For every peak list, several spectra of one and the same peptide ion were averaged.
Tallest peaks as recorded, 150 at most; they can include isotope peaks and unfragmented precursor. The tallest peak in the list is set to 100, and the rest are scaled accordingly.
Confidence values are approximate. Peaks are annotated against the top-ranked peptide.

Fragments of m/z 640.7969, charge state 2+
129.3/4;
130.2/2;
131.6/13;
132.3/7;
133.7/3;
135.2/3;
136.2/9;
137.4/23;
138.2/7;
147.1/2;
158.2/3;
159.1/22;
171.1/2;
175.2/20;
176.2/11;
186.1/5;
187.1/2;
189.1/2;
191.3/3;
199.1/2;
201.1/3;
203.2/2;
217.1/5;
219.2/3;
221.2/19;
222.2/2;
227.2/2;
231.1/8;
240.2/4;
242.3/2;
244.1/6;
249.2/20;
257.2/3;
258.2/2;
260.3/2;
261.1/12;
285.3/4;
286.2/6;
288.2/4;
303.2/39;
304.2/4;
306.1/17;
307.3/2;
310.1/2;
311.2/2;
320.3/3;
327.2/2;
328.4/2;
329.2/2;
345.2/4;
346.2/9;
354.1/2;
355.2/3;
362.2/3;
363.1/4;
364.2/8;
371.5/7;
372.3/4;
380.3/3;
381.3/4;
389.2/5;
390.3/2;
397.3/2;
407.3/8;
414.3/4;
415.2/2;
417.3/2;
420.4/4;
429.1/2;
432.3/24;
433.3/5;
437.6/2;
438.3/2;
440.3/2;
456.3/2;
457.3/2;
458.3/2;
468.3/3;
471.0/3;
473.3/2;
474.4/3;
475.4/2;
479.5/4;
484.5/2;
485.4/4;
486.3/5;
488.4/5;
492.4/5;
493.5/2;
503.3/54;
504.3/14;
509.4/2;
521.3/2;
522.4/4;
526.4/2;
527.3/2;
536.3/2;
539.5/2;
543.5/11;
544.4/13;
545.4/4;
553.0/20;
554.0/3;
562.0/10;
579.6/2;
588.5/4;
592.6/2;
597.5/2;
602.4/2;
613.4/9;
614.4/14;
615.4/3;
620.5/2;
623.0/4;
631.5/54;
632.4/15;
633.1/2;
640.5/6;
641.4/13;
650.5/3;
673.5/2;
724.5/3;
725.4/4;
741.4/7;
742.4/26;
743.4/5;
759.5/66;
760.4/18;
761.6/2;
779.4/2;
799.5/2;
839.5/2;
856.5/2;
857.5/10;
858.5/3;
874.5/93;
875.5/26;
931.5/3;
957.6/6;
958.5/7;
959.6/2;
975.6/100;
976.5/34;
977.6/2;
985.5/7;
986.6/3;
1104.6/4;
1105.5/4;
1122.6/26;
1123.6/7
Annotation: 975.6 y8+, 874.5 y7+, 759.5 y6+, 631.5 y5+, 503.3 y4+, 303.2 y2+, 976.5 y8+ isotope, 1122.6 y9+, 875.5 y7+ isotope, 742.4 y6-NH3+, 432.3 y3+, 159.1 b2+, 553.0 y9-H2O++, 175.2 y1+, 306.1 b3+, 614.4 y5-NH3+, 857.5 y7-NH3+, 562.0 y9++, 613.4 y5-H2O+, 407.3 b4+, 958.5 y8-NH3+, 1123.6 y9+ isotope, 741.4 y6-H2O+, 957.6 y8-H2O+, 286.2 y2-NH3+, 486.3 y4-NH3+, 743.4 y6-NH3+ isotope, 389.2 b4-H2O+, 433.3 y3+ isotope, 414.3 y3-H2O+, 288.2 b3-H2O+, 1104.6 y9-H2O+, 485.4 y4-H2O+, 285.3 y2-H2O+, 522.4 b5+, 615.4 y5-NH3+ isotope, 158.2 y1-NH3+, 858.5 y7-NH3+ isotope, 650.5 b6+, 959.6 y8-NH3+ isotope, 390.3 b4-H2O+ isotope
Best candidate: SAFTDQQAEQR
Chance of being right: 0.99
Alternative assignments: none found
Mods: none; Molecular formula: C52H81N17O21; Theoretical neutral mass: 1279.5793 Da; Cleavages seen: 9 of 10

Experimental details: The sample was sourced from Zea mays. Acquired with HCD fragmentation. MS2 resolution: low (0.5 m/z tolerance).